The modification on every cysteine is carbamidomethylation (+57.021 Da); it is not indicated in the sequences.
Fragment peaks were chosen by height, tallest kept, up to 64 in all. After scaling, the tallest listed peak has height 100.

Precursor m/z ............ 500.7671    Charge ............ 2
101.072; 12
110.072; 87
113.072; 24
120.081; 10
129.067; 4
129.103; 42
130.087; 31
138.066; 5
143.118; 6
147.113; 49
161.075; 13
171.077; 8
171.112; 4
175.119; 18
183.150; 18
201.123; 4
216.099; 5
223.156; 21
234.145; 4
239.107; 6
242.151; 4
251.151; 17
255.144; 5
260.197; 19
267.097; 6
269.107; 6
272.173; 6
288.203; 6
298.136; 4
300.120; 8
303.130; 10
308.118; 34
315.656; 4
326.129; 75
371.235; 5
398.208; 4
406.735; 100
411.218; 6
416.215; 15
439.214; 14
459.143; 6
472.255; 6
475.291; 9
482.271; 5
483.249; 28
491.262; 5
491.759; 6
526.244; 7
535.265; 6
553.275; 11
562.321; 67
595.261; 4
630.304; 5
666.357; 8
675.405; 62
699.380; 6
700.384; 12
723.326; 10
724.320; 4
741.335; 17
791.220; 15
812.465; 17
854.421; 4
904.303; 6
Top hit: GMHISSQIK
Reliability: confident, 99%
Not ruled out: n/a
PTMs: none
Formula: C42H73N13O13S
Monoisotopic mass: 999.5172 Da
Precursor error: +2.5 ppm
Explained intensity: 75%
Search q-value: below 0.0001
Organism: Homo sapiens
Neutral mass: 999.520 Da
Order taken from the database: S6-Q7
Matched peaks: 101.072 Q immonium, 110.072 H immonium, 129.103 y1-H2O, 130.087 y1-NH3, 147.113 y1, 161.075 a2, 201.123 int(IS), 216.099 int(SQ), 223.156 int(HI-CO), 242.151 int(QI), 251.151 int(HI), 260.197 y2, 269.107 int(MH), 298.136 a3, 303.130 int(SSQ), 308.118 b3-H2O, 326.129 b3, 406.735 y7(2+), 411.218 a4, 416.215 int(ISSQ), 439.214 b4, 472.255 y8(2+), 475.291 y4, 491.759 precursor-H2O(2+), 526.244 b5, 562.321 y5, 595.261 b6-H2O, 675.405 y6, 723.326 b7-H2O, 741.335 b7, 812.465 y7, 854.421 b8

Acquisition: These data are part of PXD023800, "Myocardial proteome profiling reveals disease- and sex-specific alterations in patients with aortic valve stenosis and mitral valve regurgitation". The sample was prepared from Homo sapiens. Peptides were produced with trypsin as the protease. Precursors were fragmented using HCD.